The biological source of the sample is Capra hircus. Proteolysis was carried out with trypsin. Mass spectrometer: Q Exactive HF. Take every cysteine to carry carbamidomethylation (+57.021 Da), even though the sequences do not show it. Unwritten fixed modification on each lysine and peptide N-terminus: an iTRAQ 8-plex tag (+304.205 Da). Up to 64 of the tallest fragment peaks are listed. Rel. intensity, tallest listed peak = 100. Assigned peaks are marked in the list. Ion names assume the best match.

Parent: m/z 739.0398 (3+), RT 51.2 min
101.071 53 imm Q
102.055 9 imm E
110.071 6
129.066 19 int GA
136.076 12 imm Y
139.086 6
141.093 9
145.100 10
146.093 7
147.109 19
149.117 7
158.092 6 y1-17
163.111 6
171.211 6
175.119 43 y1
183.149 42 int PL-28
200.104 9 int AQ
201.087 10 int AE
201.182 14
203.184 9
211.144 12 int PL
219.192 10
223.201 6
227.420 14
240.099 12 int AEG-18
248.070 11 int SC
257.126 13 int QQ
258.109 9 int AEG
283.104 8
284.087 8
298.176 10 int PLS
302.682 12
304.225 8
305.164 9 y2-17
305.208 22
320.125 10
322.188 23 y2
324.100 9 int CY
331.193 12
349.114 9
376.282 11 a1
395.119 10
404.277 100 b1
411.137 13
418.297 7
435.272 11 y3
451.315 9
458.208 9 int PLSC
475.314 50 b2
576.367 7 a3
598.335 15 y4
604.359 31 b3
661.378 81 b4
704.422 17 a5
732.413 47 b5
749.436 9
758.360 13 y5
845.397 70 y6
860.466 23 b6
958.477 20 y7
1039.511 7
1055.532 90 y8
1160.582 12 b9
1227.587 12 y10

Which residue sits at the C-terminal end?
R = arginine.

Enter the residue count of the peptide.
17 residues.

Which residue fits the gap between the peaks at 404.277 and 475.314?
That is a gap of 71.037, so it matches alanine (A) (residue mass 71.037).

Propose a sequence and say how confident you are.
1) VAEGAQQGDPLSCYIFR (99%)

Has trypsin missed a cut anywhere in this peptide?
None.

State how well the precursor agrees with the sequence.
Compared with the calculated m/z (739.0421), the error amounts to -3.2 ppm.